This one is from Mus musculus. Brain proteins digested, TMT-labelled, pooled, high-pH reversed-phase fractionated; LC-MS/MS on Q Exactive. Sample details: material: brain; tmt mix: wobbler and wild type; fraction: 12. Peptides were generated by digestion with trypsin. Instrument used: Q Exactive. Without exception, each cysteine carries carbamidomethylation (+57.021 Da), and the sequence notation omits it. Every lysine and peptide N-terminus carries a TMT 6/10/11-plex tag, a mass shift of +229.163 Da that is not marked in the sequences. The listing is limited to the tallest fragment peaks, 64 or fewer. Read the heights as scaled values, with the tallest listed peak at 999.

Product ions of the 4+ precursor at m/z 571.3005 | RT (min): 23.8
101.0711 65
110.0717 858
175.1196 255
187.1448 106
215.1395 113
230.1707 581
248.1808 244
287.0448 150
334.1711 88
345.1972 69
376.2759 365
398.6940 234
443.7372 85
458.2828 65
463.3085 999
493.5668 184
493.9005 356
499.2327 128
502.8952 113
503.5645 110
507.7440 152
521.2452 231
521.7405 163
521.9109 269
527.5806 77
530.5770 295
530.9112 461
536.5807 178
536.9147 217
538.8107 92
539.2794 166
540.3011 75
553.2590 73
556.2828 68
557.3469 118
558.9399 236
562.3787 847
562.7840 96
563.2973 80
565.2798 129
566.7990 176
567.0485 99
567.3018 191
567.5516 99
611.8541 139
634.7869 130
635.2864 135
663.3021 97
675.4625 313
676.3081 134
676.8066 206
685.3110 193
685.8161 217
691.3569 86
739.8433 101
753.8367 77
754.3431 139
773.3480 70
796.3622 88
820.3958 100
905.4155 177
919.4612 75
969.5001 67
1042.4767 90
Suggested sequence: LCCQNHPETHTLVSK
Confidence in the match: high, 99%
Other candidates: none
PTMs: only the fixed ones; Chemical formula: C91[13C]8H162N26[15N]2O29S2; Bond coverage: 9 of 14; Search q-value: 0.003; Source protein: NFX1-type zinc finger-containing protein 1 (Znfx1, Q8R151); Residues: 1255-1269; Stretches of unproven order: L1-N5, P7-E8
Peaks accounted for:
y1: 376.2759
y2: 463.3085
y3: 562.3787
y4: 675.4625
b5: 905.4155
b6: 1042.4767
b6++: 521.7405
b8++: 634.7869
b9++: 685.3110
b10++: 753.8367
b10+++: 502.8952
b11+++: 536.5807
y9-H2O++: 611.8541
b9-H2O++: 676.3081
b9-NH3++: 676.8066
p-H2O++++: 566.7990
p-NH3++++: 567.0485
int(TL-CO): 187.1448
int(TL): 215.1395
immonium Q: 101.0711
immonium H: 110.0717
intact tag: 230.1707
b11+++ isotope: 536.9147
p-NH3++++ isotope: 567.3018
p-NH3++++ 2nd isotope: 567.5516
b8++ isotope: 635.2864
b9++ isotope: 685.8161
b10++ isotope: 754.3431